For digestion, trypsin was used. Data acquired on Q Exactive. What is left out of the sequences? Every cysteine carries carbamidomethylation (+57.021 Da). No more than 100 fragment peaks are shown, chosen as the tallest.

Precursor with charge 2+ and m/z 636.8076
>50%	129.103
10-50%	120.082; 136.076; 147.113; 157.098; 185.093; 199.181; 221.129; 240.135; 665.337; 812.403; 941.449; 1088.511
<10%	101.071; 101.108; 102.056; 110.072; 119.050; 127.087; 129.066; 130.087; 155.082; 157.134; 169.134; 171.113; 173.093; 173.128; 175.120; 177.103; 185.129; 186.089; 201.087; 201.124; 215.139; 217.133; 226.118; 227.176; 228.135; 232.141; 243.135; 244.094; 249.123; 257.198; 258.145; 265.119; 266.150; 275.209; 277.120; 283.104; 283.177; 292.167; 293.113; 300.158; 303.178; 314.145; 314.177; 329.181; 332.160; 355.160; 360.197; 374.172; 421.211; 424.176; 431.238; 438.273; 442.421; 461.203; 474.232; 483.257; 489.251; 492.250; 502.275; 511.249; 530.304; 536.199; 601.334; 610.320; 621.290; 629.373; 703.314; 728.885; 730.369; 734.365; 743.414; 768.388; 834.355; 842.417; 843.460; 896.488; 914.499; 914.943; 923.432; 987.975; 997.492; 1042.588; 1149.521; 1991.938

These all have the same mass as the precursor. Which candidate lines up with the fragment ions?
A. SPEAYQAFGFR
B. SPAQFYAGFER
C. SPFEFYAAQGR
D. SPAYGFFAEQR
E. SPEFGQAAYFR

SPFEFYAAQGR, listed as C. Matched b and y ions: 3 for A, 3 for B, 12 for C, 4 for D and 5 for E.

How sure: 0.99
Peaks accounted for:
101.071: imm Q
102.056: imm E
120.082: imm F
136.076: imm Y
157.098: a2
175.120: y1
185.093: b2
232.141: y2
314.145: b3-18
332.160: b3
360.197: y3
374.172: int. PFE
431.238: y4
461.203: b4
502.275: y5
665.337: y6
812.403: y7
923.432: y8-18
941.449: y8
1088.511: y9